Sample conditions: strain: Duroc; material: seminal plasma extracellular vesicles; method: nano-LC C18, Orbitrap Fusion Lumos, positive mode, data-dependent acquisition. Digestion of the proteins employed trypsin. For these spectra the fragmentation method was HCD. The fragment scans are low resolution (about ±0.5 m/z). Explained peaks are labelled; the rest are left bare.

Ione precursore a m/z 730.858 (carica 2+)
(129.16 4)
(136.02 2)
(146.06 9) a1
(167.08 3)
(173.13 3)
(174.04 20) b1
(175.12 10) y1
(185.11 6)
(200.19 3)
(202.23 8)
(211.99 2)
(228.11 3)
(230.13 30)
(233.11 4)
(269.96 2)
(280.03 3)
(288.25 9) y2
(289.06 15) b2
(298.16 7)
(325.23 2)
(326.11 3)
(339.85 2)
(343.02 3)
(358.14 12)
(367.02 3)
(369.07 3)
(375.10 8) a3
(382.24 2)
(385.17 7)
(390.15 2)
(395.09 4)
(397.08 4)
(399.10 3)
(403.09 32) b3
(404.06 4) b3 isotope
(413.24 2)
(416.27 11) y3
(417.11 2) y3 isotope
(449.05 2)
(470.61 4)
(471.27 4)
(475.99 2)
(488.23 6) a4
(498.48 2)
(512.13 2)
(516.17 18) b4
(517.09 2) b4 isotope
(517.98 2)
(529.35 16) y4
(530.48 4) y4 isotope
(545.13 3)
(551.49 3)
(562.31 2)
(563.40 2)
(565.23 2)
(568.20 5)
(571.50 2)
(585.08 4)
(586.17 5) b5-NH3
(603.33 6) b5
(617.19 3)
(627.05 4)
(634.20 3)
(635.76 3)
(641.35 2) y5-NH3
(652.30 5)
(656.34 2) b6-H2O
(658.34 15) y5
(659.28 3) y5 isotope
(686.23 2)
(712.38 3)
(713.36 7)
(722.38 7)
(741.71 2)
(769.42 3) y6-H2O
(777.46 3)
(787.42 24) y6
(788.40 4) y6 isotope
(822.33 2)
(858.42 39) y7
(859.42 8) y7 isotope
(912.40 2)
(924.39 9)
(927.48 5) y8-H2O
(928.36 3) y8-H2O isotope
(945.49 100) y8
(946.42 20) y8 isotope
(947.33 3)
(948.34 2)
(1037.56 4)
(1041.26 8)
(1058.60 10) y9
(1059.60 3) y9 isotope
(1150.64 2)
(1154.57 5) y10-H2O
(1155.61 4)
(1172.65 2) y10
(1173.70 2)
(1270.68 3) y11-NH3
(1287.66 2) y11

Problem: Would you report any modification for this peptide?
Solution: Yes. Mods: acetylation on the N-terminus.

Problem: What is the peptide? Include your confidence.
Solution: [Acetyl]-MDNLSAEELQLR - 99%